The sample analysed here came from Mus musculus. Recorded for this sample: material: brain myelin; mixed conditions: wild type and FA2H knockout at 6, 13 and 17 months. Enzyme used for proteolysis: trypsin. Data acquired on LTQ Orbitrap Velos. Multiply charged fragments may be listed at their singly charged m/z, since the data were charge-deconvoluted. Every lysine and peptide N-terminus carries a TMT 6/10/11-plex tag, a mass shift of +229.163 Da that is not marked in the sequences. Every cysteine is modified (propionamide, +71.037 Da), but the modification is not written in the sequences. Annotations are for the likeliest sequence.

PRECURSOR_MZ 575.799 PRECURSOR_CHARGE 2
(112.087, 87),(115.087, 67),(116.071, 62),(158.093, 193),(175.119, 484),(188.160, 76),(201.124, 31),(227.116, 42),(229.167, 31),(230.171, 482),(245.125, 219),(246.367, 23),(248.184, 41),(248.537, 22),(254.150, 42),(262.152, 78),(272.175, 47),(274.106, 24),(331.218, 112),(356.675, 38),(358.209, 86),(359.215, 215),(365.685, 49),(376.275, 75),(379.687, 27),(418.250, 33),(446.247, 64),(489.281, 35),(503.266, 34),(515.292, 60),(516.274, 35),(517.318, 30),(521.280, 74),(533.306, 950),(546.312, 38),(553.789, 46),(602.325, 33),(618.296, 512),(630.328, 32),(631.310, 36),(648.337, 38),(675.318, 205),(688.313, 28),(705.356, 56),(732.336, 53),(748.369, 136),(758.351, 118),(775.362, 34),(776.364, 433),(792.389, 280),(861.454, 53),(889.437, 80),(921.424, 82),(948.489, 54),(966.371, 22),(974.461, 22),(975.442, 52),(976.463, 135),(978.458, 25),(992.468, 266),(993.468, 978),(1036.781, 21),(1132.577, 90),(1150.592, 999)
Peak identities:
175.12: y(1) +R
262.15: y(2) +S
533.31: y(5) +GTL
648.34: y(6) +N(deam)
705.36: y(7) +G
792.39: y(8) +S
359.22: b(1) +E
446.25: b(2) +S
503.27: b(3) +G
618.30: b(4) +N(deam)
675.32: b(5) +G
776.36: b(6) +T
158.09: y(1)-NH3
245.13: y(2)-NH3
358.21: y(3)-NH3
515.29: y(5)-H2O
516.27: y(5)-NH3
630.33: y(6)-H2O
631.31: y(6)-NH3
775.36: y(8)-NH3
758.35: b(6)-H2O
331.22: a(1)
418.25: a(2)
748.37: a(6)
1150.59: precursor
201.12: LS internal
274.11: N(deam)GT internal
112.09: immonium R-NH3
230.17: cleaved tag
Top hit: ESGN(deam)GTLSR
Probability: 99%
Modifications: deamidation on N4; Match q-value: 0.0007; Taxon: Mus musculus; Neutral mass: 1149.583 Da